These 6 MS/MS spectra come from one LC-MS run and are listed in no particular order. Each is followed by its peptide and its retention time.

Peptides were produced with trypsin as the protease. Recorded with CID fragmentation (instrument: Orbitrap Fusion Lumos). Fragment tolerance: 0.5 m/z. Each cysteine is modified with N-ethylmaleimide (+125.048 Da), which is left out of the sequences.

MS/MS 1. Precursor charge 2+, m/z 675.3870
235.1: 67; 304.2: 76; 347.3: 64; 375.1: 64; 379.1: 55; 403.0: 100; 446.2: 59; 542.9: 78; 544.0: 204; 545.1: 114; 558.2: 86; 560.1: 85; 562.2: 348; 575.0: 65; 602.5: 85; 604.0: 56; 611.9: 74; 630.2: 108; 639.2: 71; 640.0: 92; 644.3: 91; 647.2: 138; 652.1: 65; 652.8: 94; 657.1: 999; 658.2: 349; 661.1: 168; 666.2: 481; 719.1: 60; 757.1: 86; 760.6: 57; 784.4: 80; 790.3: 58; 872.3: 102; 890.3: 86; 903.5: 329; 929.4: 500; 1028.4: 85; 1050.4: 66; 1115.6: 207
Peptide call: YASVGDVIVVSIK [confident]
Ion assignments:
235.1: 67 ?; 304.2: 76 ?; 347.3: 64 ?; 375.1: 64 ?; 379.1: 55 y7++; 403.0: 100 b4-H2O; 446.2: 59 y4; 542.9: 78 ?; 544.0: 204 ?; 545.1: 114 y5; 558.2: 86 y11++; 560.1: 85 ?; 562.2: 348 ?; 575.0: 65 b6-H2O; 602.5: 85 ?; 604.0: 56 ?; 611.9: 74 ?; 630.2: 108 ?; 639.2: 71 ?; 640.0: 92 ?; 644.3: 91 ?; 647.2: 138 ?; 652.1: 65 ?; 652.8: 94 ?; 657.1: 999 ?; 658.2: 349 y6; 661.1: 168 ?; 666.2: 481 p-H2O++; 719.1: 60 ?; 757.1: 86 ?; 760.6: 57 ?; 784.4: 80 ?; 790.3: 58 ?; 872.3: 102 y8; 890.3: 86 ?; 903.5: 329 ?; 929.4: 500 y9; 1028.4: 85 y10; 1050.4: 66 ?; 1115.6: 207 y11
RT: 83.9 min

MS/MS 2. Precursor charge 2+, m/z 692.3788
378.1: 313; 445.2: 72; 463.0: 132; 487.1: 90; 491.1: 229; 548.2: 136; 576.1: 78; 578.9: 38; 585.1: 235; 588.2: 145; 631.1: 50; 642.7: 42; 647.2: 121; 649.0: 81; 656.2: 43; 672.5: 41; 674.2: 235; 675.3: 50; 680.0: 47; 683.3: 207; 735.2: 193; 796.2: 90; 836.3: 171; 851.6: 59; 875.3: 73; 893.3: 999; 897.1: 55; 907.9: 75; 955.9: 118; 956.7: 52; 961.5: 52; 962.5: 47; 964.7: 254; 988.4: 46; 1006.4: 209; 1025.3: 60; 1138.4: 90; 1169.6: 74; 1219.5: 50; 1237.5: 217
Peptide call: VDYIGTFTQIVK [confident]
Ion assignments:
378.1: 313 b3; 445.2: 72 ?; 463.0: 132 a4; 487.1: 90 y4; 491.1: 229 b4; 548.2: 136 b5; 576.1: 78 y10-H2O++; 578.9: 38 ?; 585.1: 235 y10++; 588.2: 145 y5; 631.1: 50 b6-H2O; 642.7: 42 y11++; 647.2: 121 ?; 649.0: 81 ?; 656.2: 43 ?; 672.5: 41 ?; 674.2: 235 ?; 675.3: 50 ?; 680.0: 47 ?; 683.3: 207 p-H2O++; 735.2: 193 y6; 796.2: 90 b7; 836.3: 171 y7; 851.6: 59 ?; 875.3: 73 y8-H2O; 893.3: 999 y8; 897.1: 55 b8; 907.9: 75 ?; 955.9: 118 ?; 956.7: 52 ?; 961.5: 52 ?; 962.5: 47 ?; 964.7: 254 ?; 988.4: 46 y9-H2O; 1006.4: 209 y9; 1025.3: 60 b9; 1138.4: 90 b10; 1169.6: 74 y10; 1219.5: 50 b11-H2O; 1237.5: 217 b11
RT: 94.1 min

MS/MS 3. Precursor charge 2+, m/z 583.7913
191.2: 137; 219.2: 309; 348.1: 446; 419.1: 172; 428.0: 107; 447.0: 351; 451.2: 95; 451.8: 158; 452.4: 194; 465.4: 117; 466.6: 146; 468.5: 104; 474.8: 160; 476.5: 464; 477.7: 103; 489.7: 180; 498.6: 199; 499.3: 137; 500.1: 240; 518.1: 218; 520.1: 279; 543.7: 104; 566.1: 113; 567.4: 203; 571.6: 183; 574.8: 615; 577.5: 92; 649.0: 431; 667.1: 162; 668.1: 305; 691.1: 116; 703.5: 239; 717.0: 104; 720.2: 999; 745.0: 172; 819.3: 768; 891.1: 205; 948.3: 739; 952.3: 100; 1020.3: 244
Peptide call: FAEVAEMLEK [confident]
Ion assignments:
191.2: 137 ?; 219.2: 309 ?; 348.1: 446 b3; 419.1: 172 a4; 428.0: 107 ?; 447.0: 351 b4; 451.2: 95 ?; 451.8: 158 ?; 452.4: 194 ?; 465.4: 117 ?; 466.6: 146 ?; 468.5: 104 ?; 474.8: 160 y8++; 476.5: 464 ?; 477.7: 103 ?; 489.7: 180 ?; 498.6: 199 ?; 499.3: 137 ?; 500.1: 240 b5-H2O; 518.1: 218 b5; 520.1: 279 y4; 543.7: 104 ?; 566.1: 113 ?; 567.4: 203 ?; 571.6: 183 ?; 574.8: 615 p-H2O++; 577.5: 92 ?; 649.0: 431 y5; 667.1: 162 ?; 668.1: 305 ?; 691.1: 116 ?; 703.5: 239 ?; 717.0: 104 ?; 720.2: 999 y6; 745.0: 172 ?; 819.3: 768 y7; 891.1: 205 b8; 948.3: 739 y8; 952.3: 100 ?; 1020.3: 244 b9
RT: 59.4 min

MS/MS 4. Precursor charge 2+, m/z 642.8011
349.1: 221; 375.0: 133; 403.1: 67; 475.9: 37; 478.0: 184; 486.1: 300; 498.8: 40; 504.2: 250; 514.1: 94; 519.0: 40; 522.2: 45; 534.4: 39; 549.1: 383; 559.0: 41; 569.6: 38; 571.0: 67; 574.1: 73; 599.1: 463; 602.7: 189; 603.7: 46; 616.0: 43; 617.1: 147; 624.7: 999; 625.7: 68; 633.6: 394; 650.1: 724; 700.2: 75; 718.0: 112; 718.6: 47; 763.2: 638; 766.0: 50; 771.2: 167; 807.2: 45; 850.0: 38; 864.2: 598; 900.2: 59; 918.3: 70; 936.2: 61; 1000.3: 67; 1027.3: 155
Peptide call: EGAYTLTAESDK [confident]
Ion assignments:
349.1: 221 y3; 375.0: 133 ?; 403.1: 67 b4-H2O; 475.9: 37 ?; 478.0: 184 y4; 486.1: 300 ?; 498.8: 40 ?; 504.2: 250 b5-H2O; 514.1: 94 y9++; 519.0: 40 ?; 522.2: 45 b5; 534.4: 39 ?; 549.1: 383 y5; 559.0: 41 ?; 569.6: 38 ?; 571.0: 67 ?; 574.1: 73 ?; 599.1: 463 ?; 602.7: 189 ?; 603.7: 46 ?; 616.0: 43 ?; 617.1: 147 b6-H2O; 624.7: 999 ?; 625.7: 68 ?; 633.6: 394 p-H2O++; 650.1: 724 y6; 700.2: 75 ?; 718.0: 112 b7-H2O; 718.6: 47 ?; 763.2: 638 y7; 766.0: 50 ?; 771.2: 167 ?; 807.2: 45 b8; 850.0: 38 ?; 864.2: 598 y8; 900.2: 59 ?; 918.3: 70 b9-H2O; 936.2: 61 b9; 1000.3: 67 ?; 1027.3: 155 y9
RT: 16.6 min

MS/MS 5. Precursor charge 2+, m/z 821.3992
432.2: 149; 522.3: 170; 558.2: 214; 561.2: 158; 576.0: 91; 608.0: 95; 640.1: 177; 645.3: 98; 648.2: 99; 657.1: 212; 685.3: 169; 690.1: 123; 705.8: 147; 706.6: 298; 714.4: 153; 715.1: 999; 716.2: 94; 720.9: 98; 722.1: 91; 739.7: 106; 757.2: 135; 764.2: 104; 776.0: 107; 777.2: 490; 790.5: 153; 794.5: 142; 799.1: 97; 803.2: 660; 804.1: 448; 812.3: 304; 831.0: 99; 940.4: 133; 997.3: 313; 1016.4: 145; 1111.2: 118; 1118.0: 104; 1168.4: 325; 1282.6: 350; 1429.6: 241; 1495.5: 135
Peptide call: IVFNGNGYSEEWVK [confident]
Ion assignments:
432.2: 149 y3; 522.3: 170 ?; 558.2: 214 ?; 561.2: 158 y4; 576.0: 91 ?; 608.0: 95 ?; 640.1: 177 ?; 645.3: 98 b6; 648.2: 99 ?; 657.1: 212 ?; 685.3: 169 b7-NH3; 690.1: 123 y5; 705.8: 147 ?; 706.6: 298 ?; 714.4: 153 ?; 715.1: 999 y12++; 716.2: 94 ?; 720.9: 98 ?; 722.1: 91 ?; 739.7: 106 ?; 757.2: 135 ?; 764.2: 104 ?; 776.0: 107 ?; 777.2: 490 y6; 790.5: 153 ?; 794.5: 142 ?; 799.1: 97 ?; 803.2: 660 ?; 804.1: 448 ?; 812.3: 304 p-H2O++; 831.0: 99 ?; 940.4: 133 y7; 997.3: 313 y8; 1016.4: 145 ?; 1111.2: 118 y9; 1118.0: 104 ?; 1168.4: 325 y10; 1282.6: 350 y11; 1429.6: 241 y12; 1495.5: 135 b13
RT: 65.3 min

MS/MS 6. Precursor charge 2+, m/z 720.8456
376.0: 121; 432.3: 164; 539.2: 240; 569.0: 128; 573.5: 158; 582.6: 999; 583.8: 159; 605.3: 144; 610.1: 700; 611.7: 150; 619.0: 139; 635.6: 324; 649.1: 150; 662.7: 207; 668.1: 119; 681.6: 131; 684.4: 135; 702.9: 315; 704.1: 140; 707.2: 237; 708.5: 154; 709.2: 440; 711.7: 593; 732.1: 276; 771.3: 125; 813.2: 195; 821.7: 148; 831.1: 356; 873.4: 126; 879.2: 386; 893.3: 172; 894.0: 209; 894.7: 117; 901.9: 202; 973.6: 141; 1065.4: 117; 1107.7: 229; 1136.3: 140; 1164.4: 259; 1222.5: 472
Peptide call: FADCGLVAYAASK [confident]
Ion assignments:
376.0: 121 y4; 432.3: 164 ?; 539.2: 240 y5; 569.0: 128 ?; 573.5: 158 ?; 582.6: 999 ?; 583.8: 159 ?; 605.3: 144 ?; 610.1: 700 y6; 611.7: 150 y11++; 619.0: 139 b5; 635.6: 324 ?; 649.1: 150 ?; 662.7: 207 ?; 668.1: 119 ?; 681.6: 131 ?; 684.4: 135 ?; 702.9: 315 ?; 704.1: 140 ?; 707.2: 237 ?; 708.5: 154 ?; 709.2: 440 y7; 711.7: 593 p-H2O++; 732.1: 276 b6; 771.3: 125 ?; 813.2: 195 b7-H2O; 821.7: 148 ?; 831.1: 356 b7; 873.4: 126 ?; 879.2: 386 y9; 893.3: 172 ?; 894.0: 209 ?; 894.7: 117 ?; 901.9: 202 ?; 973.6: 141 ?; 1065.4: 117 b9; 1107.7: 229 ?; 1136.3: 140 b10; 1164.4: 259 ?; 1222.5: 472 y11
RT: 74.0 min